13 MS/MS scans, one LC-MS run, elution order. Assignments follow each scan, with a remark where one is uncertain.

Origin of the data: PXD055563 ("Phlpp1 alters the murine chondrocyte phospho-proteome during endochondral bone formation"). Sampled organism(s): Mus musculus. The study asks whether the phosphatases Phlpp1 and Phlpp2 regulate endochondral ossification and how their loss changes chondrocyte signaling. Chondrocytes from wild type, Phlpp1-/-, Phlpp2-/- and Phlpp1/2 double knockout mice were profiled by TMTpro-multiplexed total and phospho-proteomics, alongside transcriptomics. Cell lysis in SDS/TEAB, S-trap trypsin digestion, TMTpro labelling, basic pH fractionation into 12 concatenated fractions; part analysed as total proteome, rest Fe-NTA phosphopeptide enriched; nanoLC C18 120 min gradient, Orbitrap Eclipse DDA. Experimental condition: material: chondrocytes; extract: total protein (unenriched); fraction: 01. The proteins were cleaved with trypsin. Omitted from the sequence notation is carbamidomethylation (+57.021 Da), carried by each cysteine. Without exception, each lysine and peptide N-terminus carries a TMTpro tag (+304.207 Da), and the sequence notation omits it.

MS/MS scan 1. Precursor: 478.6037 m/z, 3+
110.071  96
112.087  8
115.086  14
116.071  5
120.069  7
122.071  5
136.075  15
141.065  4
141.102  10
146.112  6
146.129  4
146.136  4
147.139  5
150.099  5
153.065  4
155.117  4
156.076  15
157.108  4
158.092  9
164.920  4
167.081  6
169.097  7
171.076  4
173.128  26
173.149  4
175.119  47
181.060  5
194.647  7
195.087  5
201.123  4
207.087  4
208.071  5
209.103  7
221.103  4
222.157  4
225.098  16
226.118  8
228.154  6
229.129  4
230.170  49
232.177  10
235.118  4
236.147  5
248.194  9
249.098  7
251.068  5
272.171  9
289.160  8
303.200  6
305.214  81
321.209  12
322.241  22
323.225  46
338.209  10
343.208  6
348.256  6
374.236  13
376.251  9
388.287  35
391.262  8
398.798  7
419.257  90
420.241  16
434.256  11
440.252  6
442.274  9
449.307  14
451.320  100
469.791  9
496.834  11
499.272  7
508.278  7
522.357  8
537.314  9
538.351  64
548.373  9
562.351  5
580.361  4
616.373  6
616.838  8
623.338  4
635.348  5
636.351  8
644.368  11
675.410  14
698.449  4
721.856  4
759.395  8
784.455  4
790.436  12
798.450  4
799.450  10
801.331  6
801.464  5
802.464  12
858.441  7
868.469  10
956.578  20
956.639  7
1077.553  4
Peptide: NPQN(+0.98)HSK
Confidence in the match: 95%
PTMs: deamidation on N4
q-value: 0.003
Protein match: U3 small nucleolar RNA-associated protein 14 homolog A (Utp14a, Q640M1)
Residues the ladder does not order: P2-Q3
Ions assigned: y1 = 451.320, y2 = 538.351, y3 = 675.410, y3^2 = 338.209, y4 = 790.436, y6^2 = 508.278, b1 = 419.257, b3 = 644.368, b4 = 759.395, y6-H2O^2 = 499.272, a1 = 391.262, a3 = 616.373, immonium H = 110.071, tag ion = 305.214

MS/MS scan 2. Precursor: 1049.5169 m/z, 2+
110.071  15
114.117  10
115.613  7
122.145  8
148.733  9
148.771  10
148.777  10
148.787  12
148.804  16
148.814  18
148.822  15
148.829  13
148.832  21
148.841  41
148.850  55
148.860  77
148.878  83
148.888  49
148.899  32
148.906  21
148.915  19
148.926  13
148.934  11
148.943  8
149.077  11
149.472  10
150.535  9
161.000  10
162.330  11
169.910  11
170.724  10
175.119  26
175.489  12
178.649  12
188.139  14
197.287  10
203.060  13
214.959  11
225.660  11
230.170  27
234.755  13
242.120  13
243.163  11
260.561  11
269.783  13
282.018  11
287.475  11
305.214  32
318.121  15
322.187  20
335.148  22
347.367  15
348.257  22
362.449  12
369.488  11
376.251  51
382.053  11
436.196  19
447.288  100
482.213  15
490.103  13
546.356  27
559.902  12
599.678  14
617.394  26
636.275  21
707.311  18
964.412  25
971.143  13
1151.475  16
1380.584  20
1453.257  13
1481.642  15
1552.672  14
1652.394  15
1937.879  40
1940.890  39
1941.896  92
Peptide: AAVATTQGEQEAAETCR as its M+1 isotope
Confidence in the match: 98%
PTMs: only the fixed ones
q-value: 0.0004
Protein match: Nucleolar complex protein 2 homolog (Noc2l, Q9WV70)
Residues the ladder does not order: T5-E9, Q10-E11, A13-E14
Ions assigned: y1 = 175.119, y2 = 335.148, y3 = 436.196, y5 = 636.275, y6 = 707.311, y8 = 964.412, b1 = 376.251, b2 = 447.288, b3 = 546.356, b4 = 617.394, y2-NH3 = 318.121, a1 = 348.257, tag ion = 305.214

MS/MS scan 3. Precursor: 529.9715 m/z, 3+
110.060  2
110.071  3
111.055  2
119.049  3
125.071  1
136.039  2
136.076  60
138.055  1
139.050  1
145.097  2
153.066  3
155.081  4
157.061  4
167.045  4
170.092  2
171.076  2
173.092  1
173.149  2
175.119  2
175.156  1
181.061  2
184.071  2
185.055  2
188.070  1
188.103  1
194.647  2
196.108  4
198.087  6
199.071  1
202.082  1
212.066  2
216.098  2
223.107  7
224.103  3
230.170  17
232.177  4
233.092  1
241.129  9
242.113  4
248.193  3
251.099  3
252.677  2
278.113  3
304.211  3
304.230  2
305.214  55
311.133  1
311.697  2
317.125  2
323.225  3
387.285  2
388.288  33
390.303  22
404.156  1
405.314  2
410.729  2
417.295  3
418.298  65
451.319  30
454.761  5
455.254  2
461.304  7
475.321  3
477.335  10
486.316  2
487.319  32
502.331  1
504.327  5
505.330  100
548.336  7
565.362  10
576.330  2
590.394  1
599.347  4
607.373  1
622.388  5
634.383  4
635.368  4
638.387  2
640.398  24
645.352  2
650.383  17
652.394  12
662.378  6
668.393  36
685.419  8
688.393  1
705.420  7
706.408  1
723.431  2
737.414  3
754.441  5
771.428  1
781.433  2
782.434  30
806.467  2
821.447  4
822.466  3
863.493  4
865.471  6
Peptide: unassigned

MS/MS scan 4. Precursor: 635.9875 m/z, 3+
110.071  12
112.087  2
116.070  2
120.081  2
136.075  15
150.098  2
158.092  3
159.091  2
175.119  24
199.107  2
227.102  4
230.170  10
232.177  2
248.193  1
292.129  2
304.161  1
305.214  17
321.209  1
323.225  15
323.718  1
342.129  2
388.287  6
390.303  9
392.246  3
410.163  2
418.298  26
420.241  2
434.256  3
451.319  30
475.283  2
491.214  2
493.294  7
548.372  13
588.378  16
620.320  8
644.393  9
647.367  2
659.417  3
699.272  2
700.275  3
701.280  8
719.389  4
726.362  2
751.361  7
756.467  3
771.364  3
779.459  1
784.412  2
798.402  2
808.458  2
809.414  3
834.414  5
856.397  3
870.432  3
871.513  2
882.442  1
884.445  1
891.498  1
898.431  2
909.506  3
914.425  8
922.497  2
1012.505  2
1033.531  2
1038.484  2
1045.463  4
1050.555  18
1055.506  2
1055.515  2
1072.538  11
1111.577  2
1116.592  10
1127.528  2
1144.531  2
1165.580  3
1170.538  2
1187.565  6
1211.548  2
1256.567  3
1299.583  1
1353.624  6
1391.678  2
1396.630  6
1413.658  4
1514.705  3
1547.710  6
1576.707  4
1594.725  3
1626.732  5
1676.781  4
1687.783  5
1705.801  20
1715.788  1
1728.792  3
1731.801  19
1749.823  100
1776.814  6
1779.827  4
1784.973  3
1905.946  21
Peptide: STPEDQILYQTER plus a sodium ion in place of a proton (+21.982 Da), site not determined
Confidence in the match: 90%
Protein match: Malectin (Mlec, Q6ZQI3)
Ions assigned: y1 = 175.119, y2 = 304.161, y6 = 809.414, y7 = 922.497, y8 = 1050.555, y9 = 1187.565, y11 = 1413.658, y12 = 1514.705, b1 = 392.246, b2 = 493.294, b4 = 719.389, b5 = 856.397, y1-NH3 = 158.092, y8-NH3 = 1033.531, y9-NH3 = 1170.538, y10-NH3 = 1299.583, y11-NH3 = 1396.630, b2-H2O = 475.283, precursor = 1905.946, immonium R-NH3 = 112.087, immonium Y = 136.075, tag ion = 305.214

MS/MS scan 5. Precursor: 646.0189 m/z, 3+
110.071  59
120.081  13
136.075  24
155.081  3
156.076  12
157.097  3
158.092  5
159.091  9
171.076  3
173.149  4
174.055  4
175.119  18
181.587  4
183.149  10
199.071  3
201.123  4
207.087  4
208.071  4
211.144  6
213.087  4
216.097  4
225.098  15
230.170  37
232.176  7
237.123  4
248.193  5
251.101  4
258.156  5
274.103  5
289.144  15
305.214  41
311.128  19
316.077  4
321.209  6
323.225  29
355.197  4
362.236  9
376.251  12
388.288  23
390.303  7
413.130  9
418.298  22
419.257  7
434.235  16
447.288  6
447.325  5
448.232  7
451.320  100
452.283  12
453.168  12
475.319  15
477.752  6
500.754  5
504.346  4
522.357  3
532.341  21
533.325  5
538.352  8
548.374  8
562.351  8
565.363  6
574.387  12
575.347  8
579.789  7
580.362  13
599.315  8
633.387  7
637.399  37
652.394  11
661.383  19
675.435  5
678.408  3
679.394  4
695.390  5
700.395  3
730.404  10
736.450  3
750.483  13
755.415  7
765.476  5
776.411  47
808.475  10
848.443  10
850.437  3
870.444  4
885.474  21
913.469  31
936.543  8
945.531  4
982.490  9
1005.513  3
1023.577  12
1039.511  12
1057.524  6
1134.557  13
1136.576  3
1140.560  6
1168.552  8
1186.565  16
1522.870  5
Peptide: LNEN(+0.98)HSGELWK
Confidence in the match: 99%
PTMs: deamidation on N4
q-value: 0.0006
Protein match: Scaffold protein ILK (Ilk, O55222)
Residues the ladder does not order: none
Ions assigned: y1 = 451.320, y2 = 637.399, y3 = 750.483, y5 = 936.543, y6 = 1023.577, b1 = 418.298, b2 = 532.341, b3 = 661.383, b4 = 776.411, b5 = 913.469, b6^2 = 500.754, b7 = 1057.524, b8 = 1186.565, b5-H2O^2 = 448.232, b6-H2O = 982.490, b7-H2O = 1039.511, b8-H2O = 1168.552, a1 = 390.303, a2 = 504.346, a3 = 633.387, a5 = 885.474, internal SGE = 274.103, immonium H = 110.071, immonium W = 159.091, tag ion = 305.214

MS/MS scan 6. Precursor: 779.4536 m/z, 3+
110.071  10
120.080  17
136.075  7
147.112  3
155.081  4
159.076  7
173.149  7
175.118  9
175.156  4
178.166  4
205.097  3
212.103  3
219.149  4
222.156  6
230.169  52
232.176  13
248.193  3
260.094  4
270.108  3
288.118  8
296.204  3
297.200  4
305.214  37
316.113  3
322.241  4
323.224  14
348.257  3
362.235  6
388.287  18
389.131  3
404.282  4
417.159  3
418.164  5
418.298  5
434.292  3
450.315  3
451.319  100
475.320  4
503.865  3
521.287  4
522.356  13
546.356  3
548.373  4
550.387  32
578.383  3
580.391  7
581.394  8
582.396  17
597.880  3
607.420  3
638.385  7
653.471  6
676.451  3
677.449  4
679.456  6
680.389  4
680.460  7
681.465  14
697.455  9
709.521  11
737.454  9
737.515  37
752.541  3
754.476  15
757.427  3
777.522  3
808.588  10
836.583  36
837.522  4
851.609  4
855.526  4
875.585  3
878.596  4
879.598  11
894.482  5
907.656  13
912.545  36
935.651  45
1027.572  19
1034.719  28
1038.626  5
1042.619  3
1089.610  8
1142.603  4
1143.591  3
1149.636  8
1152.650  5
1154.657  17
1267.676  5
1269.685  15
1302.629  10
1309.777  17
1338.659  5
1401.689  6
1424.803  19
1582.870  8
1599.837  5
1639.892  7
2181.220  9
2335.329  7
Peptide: KVVVCDN(+0.98)GTGFVK
Confidence in the match: 99%
PTMs: deamidation on N7
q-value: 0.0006
Residues the ladder does not order: none
Ions assigned: y1 = 451.319, y2 = 550.387, y3 = 697.455, y4 = 754.476, y5 = 855.526, y6 = 912.545, y7 = 1027.572, y8 = 1142.603, y9 = 1302.629, y10 = 1401.689, y12 = 1599.837, b1 = 737.515, b2 = 836.583, b3 = 935.651, b4 = 1034.719, b5^2 = 597.880, b6 = 1309.777, b7 = 1424.803, b9 = 1582.870, b10 = 1639.892, y1-NH3 = 434.292, y4-NH3 = 737.454, a1 = 709.521, a2 = 808.588, a3 = 907.656, internal GT = 159.076, internal GF = 205.097, internal DN(+0.98)GT = 389.131, immonium F = 120.080, tag ion = 305.214

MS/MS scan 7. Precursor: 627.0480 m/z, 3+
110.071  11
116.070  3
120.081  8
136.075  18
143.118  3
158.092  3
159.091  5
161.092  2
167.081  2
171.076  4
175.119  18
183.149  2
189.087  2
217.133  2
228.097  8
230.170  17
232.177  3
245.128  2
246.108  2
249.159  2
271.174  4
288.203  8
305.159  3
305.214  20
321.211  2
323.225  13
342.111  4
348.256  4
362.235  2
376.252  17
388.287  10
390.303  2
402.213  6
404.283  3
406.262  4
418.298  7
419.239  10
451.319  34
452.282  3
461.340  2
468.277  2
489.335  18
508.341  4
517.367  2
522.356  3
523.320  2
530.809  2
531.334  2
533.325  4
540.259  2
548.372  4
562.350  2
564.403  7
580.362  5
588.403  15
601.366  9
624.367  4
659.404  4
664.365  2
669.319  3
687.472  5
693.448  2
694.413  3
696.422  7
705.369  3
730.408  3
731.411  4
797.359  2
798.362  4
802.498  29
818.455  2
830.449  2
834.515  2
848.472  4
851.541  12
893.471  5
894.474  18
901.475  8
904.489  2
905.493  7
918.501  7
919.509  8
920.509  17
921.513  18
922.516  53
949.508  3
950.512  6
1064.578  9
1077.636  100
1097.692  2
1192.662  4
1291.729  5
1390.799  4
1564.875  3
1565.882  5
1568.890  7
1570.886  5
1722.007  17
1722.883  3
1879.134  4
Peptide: ALVVDPEKPFR
Confidence in the match: 99%
PTMs: only the fixed ones
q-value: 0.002
Protein match: EH domain-containing protein 2 (Ehd2, Q8BH64)
Residues the ladder does not order: P6-E7, P9-F10
Ions assigned: y1 = 175.119, y3 = 419.239, y4 = 851.541, y6 = 1077.636, y7 = 1192.662, y8 = 1291.729, y9 = 1390.799, b1 = 376.252, b2 = 489.335, b3 = 588.403, b4 = 687.472, b5 = 802.498, y1-NH3 = 158.092, y2-NH3 = 305.159, y3-NH3 = 402.213, y4-NH3 = 834.515, y6-NH3^2 = 530.809, a1 = 348.256, a2 = 461.340, precursor = 1879.134, internal PEK = 659.404, immonium F = 120.081, tag ion = 305.214

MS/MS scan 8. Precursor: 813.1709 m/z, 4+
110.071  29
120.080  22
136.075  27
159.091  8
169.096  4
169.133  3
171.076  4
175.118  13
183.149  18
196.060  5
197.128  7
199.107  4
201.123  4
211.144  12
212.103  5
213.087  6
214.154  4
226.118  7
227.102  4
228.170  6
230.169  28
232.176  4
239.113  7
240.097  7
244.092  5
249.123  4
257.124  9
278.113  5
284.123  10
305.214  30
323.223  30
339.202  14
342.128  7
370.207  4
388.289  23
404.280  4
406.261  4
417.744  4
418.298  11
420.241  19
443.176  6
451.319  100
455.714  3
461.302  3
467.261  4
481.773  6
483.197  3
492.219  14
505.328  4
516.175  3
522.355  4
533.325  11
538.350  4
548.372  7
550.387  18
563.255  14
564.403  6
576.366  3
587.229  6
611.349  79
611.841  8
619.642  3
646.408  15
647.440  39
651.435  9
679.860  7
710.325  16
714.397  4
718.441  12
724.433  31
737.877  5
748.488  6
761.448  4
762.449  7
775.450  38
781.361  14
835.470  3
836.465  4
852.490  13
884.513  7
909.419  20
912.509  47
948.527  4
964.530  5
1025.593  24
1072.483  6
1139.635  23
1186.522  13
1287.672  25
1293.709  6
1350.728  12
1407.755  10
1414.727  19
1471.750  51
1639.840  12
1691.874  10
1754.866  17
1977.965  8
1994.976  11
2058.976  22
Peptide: DIIEHLNM(+15.99)AGGPADTSDPLQQICK as its M+2 isotope
Confidence in the match: 98%
PTMs: oxidation on M8
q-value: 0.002
Protein match: Nuclear pore glycoprotein p62 (Nup62, Q63850)
Residues the ladder does not order: M8-G10, P12-A13, T15-Q20
Ions assigned: y1 = 451.319, y2 = 611.349, y3 = 724.433, y4 = 852.490, b1 = 420.241, b2 = 533.325, b3 = 646.408, b4 = 775.450, b5 = 912.509, b6 = 1025.593, b7 = 1139.635, b10 = 1414.727, b11 = 1471.750, b13 = 1639.840, b14 = 1754.866, y4-NH3 = 835.470, b9-CH4SO = 1293.709, b10-CH4SO = 1350.728, b11-CH4SO = 1407.755, a2 = 505.328, a5 = 884.513, internal PA = 169.096, internal PL-CO = 183.149, internal PL = 211.144, internal GGP = 212.103, internal DP = 213.087, internal GPA = 226.118, internal QQ = 257.124, internal PAD = 284.123, internal PLQ = 339.202, internal LQQ = 370.207, internal PLQQ = 467.261, internal PADTSD = 587.229, immonium H = 110.071, tag ion = 305.214

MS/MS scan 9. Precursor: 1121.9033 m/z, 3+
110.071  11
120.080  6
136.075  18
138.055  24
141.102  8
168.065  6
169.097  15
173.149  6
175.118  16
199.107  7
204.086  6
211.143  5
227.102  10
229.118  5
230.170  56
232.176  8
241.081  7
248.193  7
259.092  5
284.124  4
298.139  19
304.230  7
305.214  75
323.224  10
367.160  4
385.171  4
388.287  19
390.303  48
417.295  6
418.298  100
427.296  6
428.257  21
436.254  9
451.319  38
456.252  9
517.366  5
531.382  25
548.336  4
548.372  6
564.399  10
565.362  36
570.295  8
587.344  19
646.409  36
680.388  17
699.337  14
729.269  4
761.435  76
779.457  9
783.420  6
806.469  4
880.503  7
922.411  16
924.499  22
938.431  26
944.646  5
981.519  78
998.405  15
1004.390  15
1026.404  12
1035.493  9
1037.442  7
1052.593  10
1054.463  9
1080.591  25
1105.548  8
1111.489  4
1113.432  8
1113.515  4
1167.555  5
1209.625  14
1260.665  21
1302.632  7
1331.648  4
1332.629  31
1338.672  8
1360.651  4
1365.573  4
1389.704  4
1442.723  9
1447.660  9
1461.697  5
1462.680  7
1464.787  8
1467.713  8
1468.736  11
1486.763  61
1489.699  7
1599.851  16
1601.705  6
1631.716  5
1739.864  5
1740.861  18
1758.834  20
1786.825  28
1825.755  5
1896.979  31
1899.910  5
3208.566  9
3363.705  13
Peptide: unknown

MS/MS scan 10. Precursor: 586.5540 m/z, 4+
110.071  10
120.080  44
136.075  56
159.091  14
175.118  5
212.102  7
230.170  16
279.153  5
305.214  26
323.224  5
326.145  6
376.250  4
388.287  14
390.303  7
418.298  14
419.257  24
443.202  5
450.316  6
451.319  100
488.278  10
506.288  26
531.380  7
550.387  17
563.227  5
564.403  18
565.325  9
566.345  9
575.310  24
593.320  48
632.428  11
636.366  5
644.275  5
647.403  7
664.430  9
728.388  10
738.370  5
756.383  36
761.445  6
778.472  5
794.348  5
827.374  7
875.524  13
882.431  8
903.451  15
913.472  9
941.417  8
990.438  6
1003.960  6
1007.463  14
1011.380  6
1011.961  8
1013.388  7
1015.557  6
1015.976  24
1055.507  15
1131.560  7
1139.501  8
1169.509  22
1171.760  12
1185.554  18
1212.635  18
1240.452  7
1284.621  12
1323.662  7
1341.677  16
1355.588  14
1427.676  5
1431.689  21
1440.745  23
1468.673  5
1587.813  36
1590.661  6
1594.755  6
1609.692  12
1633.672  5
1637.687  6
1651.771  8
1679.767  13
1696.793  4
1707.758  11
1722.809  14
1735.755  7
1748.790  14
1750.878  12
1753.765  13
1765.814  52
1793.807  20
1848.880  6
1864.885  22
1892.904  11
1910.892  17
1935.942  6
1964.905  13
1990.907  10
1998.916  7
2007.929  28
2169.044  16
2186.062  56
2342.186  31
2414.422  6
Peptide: NSSYFVEWIPNNVK with a calcium ion in place of two protons (+37.947 Da); the site is not settled
Confidence in the match: 90%
Ions assigned: y1 = 451.319, y2 = 550.387, y3 = 664.430, y4 = 778.472, y5 = 875.524, y8 = 1341.677, y9 = 1440.745, y10 = 1587.813, y11 = 1750.878, b1 = 419.257, b2 = 506.288, b3 = 593.320, b4 = 756.383, b5 = 903.451, b7 = 1169.509, b8 = 1355.588, b9 = 1468.673, b11 = 1679.767, b12 = 1793.807, y3-NH3 = 647.403, y4-NH3 = 761.445, y8-H2O = 1323.662, b2-H2O = 488.278, b3-H2O = 575.310, b4-H2O = 738.370, a3 = 565.325, a4 = 728.388, a11 = 1651.771, a12 = 1765.814, internal PN = 212.102, internal PNN = 326.145, immonium F = 120.080, immonium Y = 136.075, immonium W = 159.091, tag ion = 305.214

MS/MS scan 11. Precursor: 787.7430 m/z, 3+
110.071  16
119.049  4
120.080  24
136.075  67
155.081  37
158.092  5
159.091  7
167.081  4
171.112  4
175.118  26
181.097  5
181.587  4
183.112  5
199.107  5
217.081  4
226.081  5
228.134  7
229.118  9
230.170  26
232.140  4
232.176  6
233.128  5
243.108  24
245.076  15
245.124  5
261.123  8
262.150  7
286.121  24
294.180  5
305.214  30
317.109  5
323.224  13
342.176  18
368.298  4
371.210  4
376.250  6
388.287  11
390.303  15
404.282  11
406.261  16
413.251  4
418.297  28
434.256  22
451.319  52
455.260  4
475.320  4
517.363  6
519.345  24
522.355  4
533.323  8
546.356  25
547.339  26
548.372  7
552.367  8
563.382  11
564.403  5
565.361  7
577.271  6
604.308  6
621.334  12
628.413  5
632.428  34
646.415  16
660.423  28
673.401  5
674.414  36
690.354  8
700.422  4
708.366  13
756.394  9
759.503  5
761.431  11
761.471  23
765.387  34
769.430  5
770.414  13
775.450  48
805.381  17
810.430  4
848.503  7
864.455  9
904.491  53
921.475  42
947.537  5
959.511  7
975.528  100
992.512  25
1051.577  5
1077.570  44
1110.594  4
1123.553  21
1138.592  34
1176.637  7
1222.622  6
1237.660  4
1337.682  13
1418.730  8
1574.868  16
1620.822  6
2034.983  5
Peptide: EILDEAYVMAGVGSPYVSR as its M+1 isotope
Confidence in the match: 99%
PTMs: only the fixed ones
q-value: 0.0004
Protein match: Receptor tyrosine-protein kinase erbB-2 (Erbb2, P70424)
Residues the ladder does not order: P15-V17
Ions assigned: y1 = 175.118, y2 = 262.150, y5 = 621.334, y6 = 708.366, y7 = 765.387, y8 = 864.455, y9 = 921.475, y10 = 992.512, y11 = 1123.553, y12 = 1222.622, b1 = 434.256, b2 = 547.339, b3 = 660.423, b4 = 775.450, b5 = 904.491, b6 = 975.528, b7 = 1138.592, b8 = 1237.660, y1-NH3 = 158.092, y2-NH3 = 245.124, y5-NH3 = 604.308, y6-H2O = 690.354, a1 = 406.261, a2 = 519.345, a3 = 632.428, a6 = 947.537, a7 = 1110.594, internal DE-CO = 217.081, internal AGV = 228.134, internal LD = 229.118, internal PY-CO = 233.128, internal DE = 245.076, internal PY = 261.123, immonium Y = 136.075, tag ion = 305.214

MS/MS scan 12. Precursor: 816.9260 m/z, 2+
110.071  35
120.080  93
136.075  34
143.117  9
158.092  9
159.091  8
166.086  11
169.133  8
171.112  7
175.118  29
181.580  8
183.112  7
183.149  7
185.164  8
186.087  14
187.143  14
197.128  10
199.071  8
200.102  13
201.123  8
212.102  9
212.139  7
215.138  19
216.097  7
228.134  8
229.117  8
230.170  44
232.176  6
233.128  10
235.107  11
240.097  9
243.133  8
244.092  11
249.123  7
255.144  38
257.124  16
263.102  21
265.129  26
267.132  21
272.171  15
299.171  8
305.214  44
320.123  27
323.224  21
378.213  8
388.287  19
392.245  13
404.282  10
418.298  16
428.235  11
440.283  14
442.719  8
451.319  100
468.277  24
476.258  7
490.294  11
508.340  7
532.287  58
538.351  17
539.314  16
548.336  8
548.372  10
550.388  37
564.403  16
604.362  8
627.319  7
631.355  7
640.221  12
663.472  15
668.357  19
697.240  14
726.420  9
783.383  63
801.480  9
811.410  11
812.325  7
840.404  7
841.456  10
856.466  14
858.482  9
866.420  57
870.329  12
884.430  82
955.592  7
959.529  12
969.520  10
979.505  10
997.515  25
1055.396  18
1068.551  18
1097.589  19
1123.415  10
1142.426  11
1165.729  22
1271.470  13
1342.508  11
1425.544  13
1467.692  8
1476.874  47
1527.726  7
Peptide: SFEDTIAQGITF
Confidence in the match: 99%
PTMs: only the fixed ones
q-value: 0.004
Protein match: Thioredoxin domain-containing protein 5 (Txndc5, Q91W90)
Residues the ladder does not order: Q8-I10
Ions assigned: y1 = 166.086, y2 = 267.132, b1 = 392.245, b2 = 539.314, b3 = 668.357, b4 = 783.383, b5 = 884.430, b6 = 997.515, b7 = 1068.551, y2-H2O = 249.123, b5-H2O = 866.420, b6-H2O = 979.505, a6 = 969.520, internal AQG = 257.124, internal QGI = 299.171, immonium F = 120.080, tag ion = 305.214

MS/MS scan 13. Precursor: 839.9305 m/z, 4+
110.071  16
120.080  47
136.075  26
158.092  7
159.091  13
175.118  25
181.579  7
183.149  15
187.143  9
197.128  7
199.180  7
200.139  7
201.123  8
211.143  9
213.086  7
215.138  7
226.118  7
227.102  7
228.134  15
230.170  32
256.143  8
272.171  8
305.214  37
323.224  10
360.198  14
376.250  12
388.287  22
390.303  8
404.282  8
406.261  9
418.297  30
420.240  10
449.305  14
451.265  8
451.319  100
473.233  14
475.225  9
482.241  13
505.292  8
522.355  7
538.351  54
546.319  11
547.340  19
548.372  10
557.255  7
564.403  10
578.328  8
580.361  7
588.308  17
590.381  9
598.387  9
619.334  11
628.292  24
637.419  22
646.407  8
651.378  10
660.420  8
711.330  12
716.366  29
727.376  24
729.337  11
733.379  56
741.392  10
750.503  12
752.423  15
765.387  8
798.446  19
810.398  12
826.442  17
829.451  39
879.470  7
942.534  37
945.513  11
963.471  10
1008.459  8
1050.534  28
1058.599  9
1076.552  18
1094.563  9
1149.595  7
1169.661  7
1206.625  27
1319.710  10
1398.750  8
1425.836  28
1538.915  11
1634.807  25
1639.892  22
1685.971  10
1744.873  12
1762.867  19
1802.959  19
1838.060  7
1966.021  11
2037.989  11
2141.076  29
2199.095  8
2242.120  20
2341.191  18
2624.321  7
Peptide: AENNPWVTPIADQFQLGVSHVFEYIR + a sodium ion in place of a proton (+21.982 Da) (site open)
Confidence in the match: 90%
Protein match: Ras suppressor protein 1 (Rsu1, Q01730)
Ions assigned: y1 = 175.118, y3 = 451.265, y5 = 727.376, y6 = 826.442, y8 = 1050.534, y9 = 1149.595, y10 = 1206.625, y11 = 1319.710, y18 = 2141.076, y19 = 2242.120, y20 = 2341.191, y22 = 2624.321, b1 = 376.250, b2 = 505.292, b3 = 619.334, b4 = 733.379, b12 = 1634.807, b13 = 1762.867, b15 = 2037.989, y1-NH3 = 158.092, immonium H = 110.071, immonium F = 120.080, immonium Y = 136.075, immonium W = 159.091, tag ion = 305.214